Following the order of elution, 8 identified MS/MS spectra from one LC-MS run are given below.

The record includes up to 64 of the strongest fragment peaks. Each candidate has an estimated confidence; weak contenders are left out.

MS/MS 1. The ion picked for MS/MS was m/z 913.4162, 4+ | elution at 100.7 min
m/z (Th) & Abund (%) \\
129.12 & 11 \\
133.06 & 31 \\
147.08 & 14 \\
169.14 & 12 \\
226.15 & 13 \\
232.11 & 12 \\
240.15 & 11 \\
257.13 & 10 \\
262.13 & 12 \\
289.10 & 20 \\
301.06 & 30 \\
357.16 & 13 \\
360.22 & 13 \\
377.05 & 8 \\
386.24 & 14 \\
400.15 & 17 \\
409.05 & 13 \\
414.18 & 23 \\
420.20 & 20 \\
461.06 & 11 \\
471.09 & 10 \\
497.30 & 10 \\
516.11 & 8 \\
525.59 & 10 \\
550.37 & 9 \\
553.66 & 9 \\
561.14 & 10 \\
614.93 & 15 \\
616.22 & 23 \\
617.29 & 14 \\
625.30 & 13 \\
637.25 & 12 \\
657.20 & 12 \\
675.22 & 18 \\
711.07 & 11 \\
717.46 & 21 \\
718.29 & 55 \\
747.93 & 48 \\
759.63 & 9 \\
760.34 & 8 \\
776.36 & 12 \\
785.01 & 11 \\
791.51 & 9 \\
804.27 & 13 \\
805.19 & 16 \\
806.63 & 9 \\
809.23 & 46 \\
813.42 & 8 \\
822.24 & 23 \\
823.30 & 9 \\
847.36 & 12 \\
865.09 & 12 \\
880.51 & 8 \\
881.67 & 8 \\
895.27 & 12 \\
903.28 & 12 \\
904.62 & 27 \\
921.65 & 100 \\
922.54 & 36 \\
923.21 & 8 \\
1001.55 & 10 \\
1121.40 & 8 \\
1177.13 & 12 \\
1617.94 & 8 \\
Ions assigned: 921.65 is y16(2+), 747.93 is y20(3+), 809.23 is y14(2+), 301.06 is b3, 414.18 is b4, 616.22 is y5, 822.24 is b7, 420.20 is y3, 675.22 is b6, 805.19 is b7-17, 614.93 is y16(3+), 147.08 is y1, 804.27 is b7-18, 776.36 is y6, 903.28 is b8-18, 657.20 is b6-18, 129.12 is y1-18, 1001.55 is y17(2+), 823.30 is b7 M+1, 760.34 is y13(2+), 1121.40 is b10 or y20(2+)
Match: N(+0.98)GQITC(+57.02)FVEAC(+57.02)QPAAC(+57.02)PQPVKVEGAC(+57.02)C(+57.02)PVC(+57.02)LK picked at isotope +1
Assignment confidence: highly likely, 90%
Alternative assignments: -
PTMs: deamidation on N1, carbamidomethylation on C6, carbamidomethylation on C11, carbamidomethylation on C16, carbamidomethylation on C26, carbamidomethylation on C27 and carbamidomethylation on C30; Calculated mass: 3648.6326 Da; Backbone bonds with an ion: 13 of 31; Precursor neutral mass: 3649.636 Da (M+1 peak)

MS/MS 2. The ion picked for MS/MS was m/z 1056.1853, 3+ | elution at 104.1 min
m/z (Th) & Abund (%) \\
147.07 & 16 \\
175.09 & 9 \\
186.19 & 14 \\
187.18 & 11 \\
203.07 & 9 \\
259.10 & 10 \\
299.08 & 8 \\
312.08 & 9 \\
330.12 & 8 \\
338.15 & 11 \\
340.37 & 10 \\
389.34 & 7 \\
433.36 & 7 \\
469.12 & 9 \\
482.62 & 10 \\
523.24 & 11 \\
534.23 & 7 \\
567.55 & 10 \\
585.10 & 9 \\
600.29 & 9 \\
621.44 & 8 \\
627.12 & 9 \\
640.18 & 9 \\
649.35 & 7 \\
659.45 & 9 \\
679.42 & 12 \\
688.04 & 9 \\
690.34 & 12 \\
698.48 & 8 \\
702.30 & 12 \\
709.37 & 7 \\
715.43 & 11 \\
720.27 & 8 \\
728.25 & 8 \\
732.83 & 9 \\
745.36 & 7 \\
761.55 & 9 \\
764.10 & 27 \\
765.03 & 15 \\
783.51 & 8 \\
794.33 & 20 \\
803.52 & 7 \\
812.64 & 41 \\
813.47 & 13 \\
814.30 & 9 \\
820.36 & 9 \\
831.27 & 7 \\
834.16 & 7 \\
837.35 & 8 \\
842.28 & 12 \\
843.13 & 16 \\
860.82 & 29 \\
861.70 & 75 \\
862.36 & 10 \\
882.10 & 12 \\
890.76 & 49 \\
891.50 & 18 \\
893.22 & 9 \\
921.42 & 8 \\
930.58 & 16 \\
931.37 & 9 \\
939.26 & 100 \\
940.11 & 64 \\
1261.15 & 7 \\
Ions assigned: 939.26 is y17(2+), 890.76 is y16(2+), 794.33 is y6, 679.42 is y5, 340.37 is y5(2+), 175.09 is y1, 732.83 is b18-18(2+), 469.12 is b8-18, 433.36 is y7(2+)
Match: GGGGSGGGGTQGAEEEPPPPLQAVLVADSFNRR picked at isotope +2
Assignment confidence: highly likely, 90%
Alternative assignments: -
PTMs: none; Calculated mass: 3163.5283 Da; Backbone bonds with an ion: 6 of 32; Precursor neutral mass: 3165.534 Da (M+2 peak)

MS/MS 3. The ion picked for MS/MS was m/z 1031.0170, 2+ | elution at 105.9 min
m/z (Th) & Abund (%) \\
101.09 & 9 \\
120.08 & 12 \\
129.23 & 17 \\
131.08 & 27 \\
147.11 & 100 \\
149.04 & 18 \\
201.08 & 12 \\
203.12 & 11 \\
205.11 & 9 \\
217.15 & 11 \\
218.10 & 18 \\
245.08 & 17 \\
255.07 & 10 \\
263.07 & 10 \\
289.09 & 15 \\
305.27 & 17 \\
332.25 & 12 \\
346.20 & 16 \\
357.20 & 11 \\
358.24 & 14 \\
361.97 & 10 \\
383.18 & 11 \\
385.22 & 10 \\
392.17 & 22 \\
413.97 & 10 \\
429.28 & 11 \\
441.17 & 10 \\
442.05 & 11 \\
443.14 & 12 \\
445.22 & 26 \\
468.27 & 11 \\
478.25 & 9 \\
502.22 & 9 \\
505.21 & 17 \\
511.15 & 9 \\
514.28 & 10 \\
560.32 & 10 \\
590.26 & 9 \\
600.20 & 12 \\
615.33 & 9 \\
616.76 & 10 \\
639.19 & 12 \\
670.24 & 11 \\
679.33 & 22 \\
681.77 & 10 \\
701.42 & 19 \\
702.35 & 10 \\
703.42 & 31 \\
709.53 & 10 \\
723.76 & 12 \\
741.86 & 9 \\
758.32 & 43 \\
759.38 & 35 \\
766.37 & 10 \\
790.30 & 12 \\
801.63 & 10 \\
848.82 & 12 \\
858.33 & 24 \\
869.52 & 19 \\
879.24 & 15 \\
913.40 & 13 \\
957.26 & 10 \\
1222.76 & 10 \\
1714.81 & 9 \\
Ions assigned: 147.11 is y1, 758.32 is y8, 703.42 is b6, 679.33 is y13(2+), 392.17 is y4, 701.42 is y7, 869.52 is b8-18 or y9-17, 218.10 is b2, 129.23 is y1-18, 305.27 is y3, 505.21 is y5, 346.20 is b3, 120.08 is immonium F, 790.30 is b7, 443.14 is b4, 702.35 is y7 M+1, 590.26 is b5, 1714.81 is y16
Match: GC(+57.02)QPFLSPTWQGPVLSTGK picked at isotope +1
Assignment confidence: almost certain, 99%
Alternative assignments: -
PTMs: carbamidomethylation on C2; Calculated mass: 2059.0197 Da; Backbone bonds with an ion: 12 of 18; Precursor neutral mass: 2060.019 Da (M+1 peak)

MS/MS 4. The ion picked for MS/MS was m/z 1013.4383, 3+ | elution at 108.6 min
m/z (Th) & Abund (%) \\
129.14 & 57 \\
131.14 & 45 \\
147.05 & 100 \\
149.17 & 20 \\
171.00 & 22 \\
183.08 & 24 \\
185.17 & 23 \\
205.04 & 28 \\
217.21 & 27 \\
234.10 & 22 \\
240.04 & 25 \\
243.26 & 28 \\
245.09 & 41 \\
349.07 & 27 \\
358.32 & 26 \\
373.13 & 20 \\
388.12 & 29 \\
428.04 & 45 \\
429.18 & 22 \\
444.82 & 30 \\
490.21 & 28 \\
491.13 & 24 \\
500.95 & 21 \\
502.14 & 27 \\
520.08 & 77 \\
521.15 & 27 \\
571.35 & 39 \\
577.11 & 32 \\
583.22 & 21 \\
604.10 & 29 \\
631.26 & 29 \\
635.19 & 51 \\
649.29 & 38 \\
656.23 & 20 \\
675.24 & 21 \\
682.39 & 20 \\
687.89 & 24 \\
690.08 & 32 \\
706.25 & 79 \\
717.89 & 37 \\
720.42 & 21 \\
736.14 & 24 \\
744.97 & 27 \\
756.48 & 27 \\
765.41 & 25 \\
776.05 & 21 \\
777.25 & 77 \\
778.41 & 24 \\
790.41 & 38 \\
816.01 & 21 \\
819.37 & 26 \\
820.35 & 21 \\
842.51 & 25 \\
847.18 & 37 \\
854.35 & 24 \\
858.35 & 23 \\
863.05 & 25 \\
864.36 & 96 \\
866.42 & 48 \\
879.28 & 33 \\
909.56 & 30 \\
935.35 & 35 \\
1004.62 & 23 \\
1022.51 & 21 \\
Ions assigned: 147.05 is y1, 864.36 is y9, 706.25 is y7, 777.25 is y8, 520.08 is y5, 129.14 is y1-18, 635.19 is y6, 649.29 is b6, 935.35 is y10, 631.26 is b6-18, 349.07 is y3, 521.15 is y5 M+1, 502.14 is b5, 819.37 is b8-18, 736.14 is b7, 778.41 is y8 M+1, 234.10 is y2, 1022.51 is y11
Match: GSDELFSTC(+57.02)VSNGPFIMSSSASAAN(+0.98)GNDSK
Assignment confidence: highly likely, 85%
Alternative assignments: GSDELFSTC(+57.02)VSNGPFIMSSSASAANGN(+0.98)DSK [less likely, 10%]
Localization is not certain.
PTMs: carbamidomethylation on C9 and deamidation on N25; Calculated mass: 3037.2917 Da; Precursor mass error: +0.4 ppm; Backbone bonds with an ion: 13 of 29; Precursor neutral mass: 3037.293 Da

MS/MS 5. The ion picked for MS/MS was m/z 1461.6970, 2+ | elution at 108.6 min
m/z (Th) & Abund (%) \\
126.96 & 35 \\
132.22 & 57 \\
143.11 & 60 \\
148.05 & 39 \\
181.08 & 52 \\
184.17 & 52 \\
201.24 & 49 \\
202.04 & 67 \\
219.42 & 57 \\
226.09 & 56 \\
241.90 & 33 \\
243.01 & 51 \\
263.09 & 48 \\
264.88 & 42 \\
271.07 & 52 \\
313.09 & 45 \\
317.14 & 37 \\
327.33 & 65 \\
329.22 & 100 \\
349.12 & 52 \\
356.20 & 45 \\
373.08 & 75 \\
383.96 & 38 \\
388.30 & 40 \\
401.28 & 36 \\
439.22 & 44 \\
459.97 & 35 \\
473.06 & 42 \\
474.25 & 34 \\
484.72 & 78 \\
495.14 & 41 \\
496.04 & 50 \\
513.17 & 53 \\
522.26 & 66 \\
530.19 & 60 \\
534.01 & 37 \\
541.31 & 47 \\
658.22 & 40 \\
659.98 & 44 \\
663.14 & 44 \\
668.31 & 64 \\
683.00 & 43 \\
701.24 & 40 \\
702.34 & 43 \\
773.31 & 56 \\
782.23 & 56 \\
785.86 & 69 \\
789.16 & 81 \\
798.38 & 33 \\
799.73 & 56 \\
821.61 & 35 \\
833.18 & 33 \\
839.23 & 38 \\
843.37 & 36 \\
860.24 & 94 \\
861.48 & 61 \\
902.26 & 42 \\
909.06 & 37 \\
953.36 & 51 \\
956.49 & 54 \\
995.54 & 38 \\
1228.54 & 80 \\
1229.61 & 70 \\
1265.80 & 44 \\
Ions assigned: 860.24 is y8, 1228.54 is y12, 373.08 is y3, 1229.61 is y12 M+1, 530.19 is b5, 773.31 is y7, 513.17 is b5-17, 243.01 is b2, 702.34 is y6
Match: NQGETPTSDTPGTFFLPASLSANNTPTR picked at isotope +1
Assignment confidence: highly likely, 90%
Alternative assignments: -
PTMs: none; Calculated mass: 2920.3839 Da; Backbone bonds with an ion: 7 of 27; Precursor neutral mass: 2921.379 Da (M+1 peak)

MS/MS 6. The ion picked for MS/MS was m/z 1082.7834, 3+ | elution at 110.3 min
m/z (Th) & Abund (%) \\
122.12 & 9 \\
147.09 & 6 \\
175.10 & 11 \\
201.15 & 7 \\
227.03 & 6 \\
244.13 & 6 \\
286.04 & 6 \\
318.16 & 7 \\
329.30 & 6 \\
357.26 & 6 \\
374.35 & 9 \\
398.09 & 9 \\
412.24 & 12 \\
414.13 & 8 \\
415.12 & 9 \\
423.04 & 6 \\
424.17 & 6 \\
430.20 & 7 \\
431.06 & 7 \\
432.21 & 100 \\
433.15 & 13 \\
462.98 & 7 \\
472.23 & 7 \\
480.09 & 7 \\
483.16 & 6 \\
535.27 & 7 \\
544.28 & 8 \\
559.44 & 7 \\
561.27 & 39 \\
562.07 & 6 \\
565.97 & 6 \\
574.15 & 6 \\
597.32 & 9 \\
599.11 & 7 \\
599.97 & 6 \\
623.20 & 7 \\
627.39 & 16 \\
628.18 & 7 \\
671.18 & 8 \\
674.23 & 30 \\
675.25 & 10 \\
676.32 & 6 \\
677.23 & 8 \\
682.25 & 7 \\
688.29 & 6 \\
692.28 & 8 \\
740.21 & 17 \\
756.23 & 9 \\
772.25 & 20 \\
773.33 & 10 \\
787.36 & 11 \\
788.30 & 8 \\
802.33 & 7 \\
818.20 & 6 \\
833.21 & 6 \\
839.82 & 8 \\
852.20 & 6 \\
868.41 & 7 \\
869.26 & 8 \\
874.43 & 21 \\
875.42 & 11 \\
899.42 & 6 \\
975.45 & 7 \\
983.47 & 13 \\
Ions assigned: 432.21 is y3, 561.27 is y4, 674.23 is y5, 874.43 is y7, 740.21 is b6, 983.47 is b8, 433.15 is y3 M+1, 787.36 is y6, 175.10 is y1, 875.42 is y7 M+1, 675.25 is y5 M+1, 415.12 is y3-17, 544.28 is y4-17, 414.13 is y3-18, 975.45 is y8, 480.09 is b4, 868.41 is b7, 562.07 is y4 M+1, 423.04 is b3
Match: C(+57.02)M(+15.99)DGFLQDPEGNC(+57.02)VDINEC(+57.02)TSLLEPC(+57.02)R picked at isotope +1
Assignment confidence: almost certain, 98%
Alternative assignments: -
PTMs: carbamidomethylation on C1, oxidation on M2, carbamidomethylation on C13, carbamidomethylation on C19 and carbamidomethylation on C26; Calculated mass: 3244.3240 Da; Backbone bonds with an ion: 12 of 26; Precursor neutral mass: 3245.328 Da (M+1 peak)

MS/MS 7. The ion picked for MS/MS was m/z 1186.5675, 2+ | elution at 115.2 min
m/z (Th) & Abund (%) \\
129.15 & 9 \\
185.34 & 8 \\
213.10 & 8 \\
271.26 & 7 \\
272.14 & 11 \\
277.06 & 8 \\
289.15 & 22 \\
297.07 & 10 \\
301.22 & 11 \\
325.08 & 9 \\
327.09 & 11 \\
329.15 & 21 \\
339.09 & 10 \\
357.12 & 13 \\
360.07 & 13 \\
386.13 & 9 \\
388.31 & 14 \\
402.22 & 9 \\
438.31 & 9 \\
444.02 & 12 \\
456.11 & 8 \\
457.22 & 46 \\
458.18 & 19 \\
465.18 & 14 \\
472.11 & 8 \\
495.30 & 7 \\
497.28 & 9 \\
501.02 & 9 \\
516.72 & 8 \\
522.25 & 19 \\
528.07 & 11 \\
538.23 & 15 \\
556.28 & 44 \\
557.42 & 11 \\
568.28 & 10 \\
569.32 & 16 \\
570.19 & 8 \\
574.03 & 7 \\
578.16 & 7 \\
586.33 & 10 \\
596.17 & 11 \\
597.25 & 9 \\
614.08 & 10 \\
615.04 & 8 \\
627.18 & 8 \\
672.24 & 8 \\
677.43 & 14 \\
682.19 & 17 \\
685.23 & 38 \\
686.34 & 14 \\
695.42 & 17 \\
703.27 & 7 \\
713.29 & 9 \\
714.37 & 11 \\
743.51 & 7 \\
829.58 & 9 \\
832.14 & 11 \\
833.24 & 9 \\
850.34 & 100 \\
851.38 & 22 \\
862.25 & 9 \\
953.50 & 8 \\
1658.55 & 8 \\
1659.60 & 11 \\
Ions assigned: 850.34 is y7, 685.23 is a8, 851.38 is y7 M+1, 329.15 is a4, 522.25 is y4, 695.42 is b8-18, 682.19 is y5, 357.12 is b4, 596.17 is b7-18, 614.08 is b7, 339.09 is b4-18, 586.33 is a7, 386.13 is a5, 713.29 is b8, 501.02 is b6, 213.10 is b2, 277.06 is y2-18, 185.34 is a2, 1658.55 is y14
Match: VLGSGSLVSMQDEAFPAC(+57.02)KVEF picked at isotope +1
Assignment confidence: highly likely, 90%
Alternative assignments: -
PTMs: carbamidomethylation on C18; Calculated mass: 2370.1236 Da; Backbone bonds with an ion: 8 of 21; Precursor neutral mass: 2371.120 Da (M+1 peak)

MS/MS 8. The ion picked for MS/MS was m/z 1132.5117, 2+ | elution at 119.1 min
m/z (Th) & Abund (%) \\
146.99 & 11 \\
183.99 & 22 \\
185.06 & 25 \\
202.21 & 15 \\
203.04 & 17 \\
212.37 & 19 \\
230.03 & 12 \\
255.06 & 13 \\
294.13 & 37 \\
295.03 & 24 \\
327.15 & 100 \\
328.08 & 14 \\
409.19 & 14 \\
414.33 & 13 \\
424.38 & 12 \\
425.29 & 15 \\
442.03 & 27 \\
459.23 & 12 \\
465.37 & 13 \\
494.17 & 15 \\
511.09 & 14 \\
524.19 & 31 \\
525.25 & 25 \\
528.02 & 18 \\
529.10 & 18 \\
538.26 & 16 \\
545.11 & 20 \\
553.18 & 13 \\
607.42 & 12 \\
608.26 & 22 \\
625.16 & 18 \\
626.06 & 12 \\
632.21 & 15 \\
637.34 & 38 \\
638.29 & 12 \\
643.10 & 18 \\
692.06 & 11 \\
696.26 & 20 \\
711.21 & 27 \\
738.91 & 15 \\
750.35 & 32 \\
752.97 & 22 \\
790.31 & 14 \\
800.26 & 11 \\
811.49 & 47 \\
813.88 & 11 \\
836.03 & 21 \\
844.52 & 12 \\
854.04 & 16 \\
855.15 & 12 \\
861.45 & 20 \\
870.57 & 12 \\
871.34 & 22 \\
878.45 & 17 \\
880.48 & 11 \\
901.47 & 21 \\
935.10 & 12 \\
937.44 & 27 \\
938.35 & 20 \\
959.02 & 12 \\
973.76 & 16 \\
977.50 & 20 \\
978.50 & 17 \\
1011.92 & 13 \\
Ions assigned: 637.34 is y5, 294.13 is y2, 750.35 is y6, 524.19 is y4, 185.06 is b2-17, 183.99 is b2-18, 977.50 is y8, 528.02 is b5, 643.10 is b6, 625.16 is b6-18, 878.45 is y7, 511.09 is b5-17, 409.19 is y3, 638.29 is y5 M+1, 146.99 is y1
Match: NSDPNDPNGEM(+15.99)VVQLLDDFK picked at isotope +1
Assignment confidence: highly likely, 85%
Alternative assignments: NSDPNDPN(+0.98)GEM(+15.99)VVQLLDDFK [less likely, 15%]
Either deamidation, or the instrument picked a heavier isotope.
PTMs: oxidation on M11; Calculated mass: 2262.0110 Da; Backbone bonds with an ion: 10 of 19; Precursor neutral mass: 2263.009 Da (M+1 peak)

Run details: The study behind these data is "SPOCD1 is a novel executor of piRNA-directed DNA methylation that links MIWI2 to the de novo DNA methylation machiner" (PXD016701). The material is from Mus musculus. Sample details: material: foetal testis; time: embryonic day 16.5; genotype: wild type; treatment: benzonase; extract: anti-HA immunoprecipitation. The peptides come from proteins digested with trypsin. Run on Orbitrap Fusion Lumos, fragmented with HCD. The fragment scans are low resolution (about ±0.5 m/z).